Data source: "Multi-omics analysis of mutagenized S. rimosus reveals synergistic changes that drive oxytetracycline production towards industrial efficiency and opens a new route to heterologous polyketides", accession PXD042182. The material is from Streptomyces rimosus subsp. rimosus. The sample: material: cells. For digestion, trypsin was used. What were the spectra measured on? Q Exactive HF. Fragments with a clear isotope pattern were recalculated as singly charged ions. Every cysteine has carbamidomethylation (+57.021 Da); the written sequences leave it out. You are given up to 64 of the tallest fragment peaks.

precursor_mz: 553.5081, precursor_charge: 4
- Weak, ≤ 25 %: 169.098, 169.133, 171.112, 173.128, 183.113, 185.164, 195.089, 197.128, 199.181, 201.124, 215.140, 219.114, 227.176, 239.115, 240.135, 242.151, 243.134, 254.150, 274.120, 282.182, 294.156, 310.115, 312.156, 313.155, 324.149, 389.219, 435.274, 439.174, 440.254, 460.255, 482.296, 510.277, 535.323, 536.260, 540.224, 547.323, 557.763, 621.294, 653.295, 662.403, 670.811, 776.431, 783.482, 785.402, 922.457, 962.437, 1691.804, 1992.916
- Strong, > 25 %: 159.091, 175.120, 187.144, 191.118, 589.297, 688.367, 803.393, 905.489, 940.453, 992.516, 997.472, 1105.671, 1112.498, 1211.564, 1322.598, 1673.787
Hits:
#1 AFDWHTIEVDGHDVEAVDR	99%
Calculated mass: 2210.0029 Da | Intensity explained: 63% | Bonds covered: 13 of 18 | Organism: Streptomyces rimosus | Measured neutral mass: 2210.003 Da
Ions assigned:
* 175.120 = y1
* 389.219 = y3
* 460.255 = y4
* 589.297 = y5
* 688.367 = y6
* 803.393 = y7
* 940.453 = y8
* 997.472 = y9
* 1112.498 = y10
* 1211.564 = y11
* 670.811 = y12^2+
* 1691.804 = y15
* 1992.916 = y17
* 219.114 = b2
* 1322.598 = y12-18
* 1673.787 = y15-18
* 191.118 = a2
* 171.112 = int AV
* 187.144 = int TI-28
* 195.089 = int GH
* 197.128 = int TI-18
* 215.140 = int TI
* 239.115 = int HT
* 243.134 = int IE
* 310.115 = int DGH
* 324.149 = int WH
* 439.174 = int DWH
* 540.224 = int DWHT
* 159.091 = Imm-W